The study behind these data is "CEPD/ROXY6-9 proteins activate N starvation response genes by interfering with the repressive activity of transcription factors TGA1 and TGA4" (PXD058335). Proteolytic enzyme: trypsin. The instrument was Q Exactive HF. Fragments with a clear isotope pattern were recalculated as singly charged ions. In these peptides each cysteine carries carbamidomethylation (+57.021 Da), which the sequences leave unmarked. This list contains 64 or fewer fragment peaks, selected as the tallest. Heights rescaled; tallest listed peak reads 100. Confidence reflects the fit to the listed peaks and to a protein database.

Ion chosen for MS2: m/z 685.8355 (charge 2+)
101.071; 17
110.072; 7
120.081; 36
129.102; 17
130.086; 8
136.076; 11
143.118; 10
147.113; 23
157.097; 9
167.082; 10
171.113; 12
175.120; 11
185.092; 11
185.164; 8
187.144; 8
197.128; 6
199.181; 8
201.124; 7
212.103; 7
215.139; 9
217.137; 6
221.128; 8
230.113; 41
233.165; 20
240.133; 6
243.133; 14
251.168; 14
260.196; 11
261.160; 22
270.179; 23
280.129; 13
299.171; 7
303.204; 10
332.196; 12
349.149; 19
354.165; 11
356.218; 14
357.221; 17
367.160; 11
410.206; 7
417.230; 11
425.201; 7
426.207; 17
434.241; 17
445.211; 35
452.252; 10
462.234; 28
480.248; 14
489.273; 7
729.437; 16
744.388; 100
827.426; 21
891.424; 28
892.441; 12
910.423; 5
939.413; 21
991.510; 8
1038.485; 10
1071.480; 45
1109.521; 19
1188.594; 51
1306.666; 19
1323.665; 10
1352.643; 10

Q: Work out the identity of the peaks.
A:
y1 +K: 147.113
y3 +GV: 303.204
y8: 744.388
y9 +M[Oxidation]: 891.424
y12 +PSI: 1188.594
b3 +[Gln->pyro-Glu]-QAP: 280.129
b4 +S: 367.160
b5 +I: 480.248
y1-H2O: 129.102
y1-NH3: 130.086
y9-CH4SO: 827.426
b4-H2O: 349.149
b5-H2O: 462.234
a5: 452.252
int. SAA-H2O: 212.103
int. SAA: 230.113
int. PSIM[Oxidation]: 445.211
Imm-Q: 101.071

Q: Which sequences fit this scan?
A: [Gln->pyro-Glu]-QAPSIM[Oxidation]PSAADGVK
Chance of being right: 0.99

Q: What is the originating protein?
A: SWI/SNF complex subunit SWI3D (SWI3D, Q8VY05), residues 82 to 95; number of other genes with the same peptide: 2.

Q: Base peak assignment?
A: m/z 744.388 is labelled y8, which refers to the last 8 residues (PSAADGVK), charge 1+.

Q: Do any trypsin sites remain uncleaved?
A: None.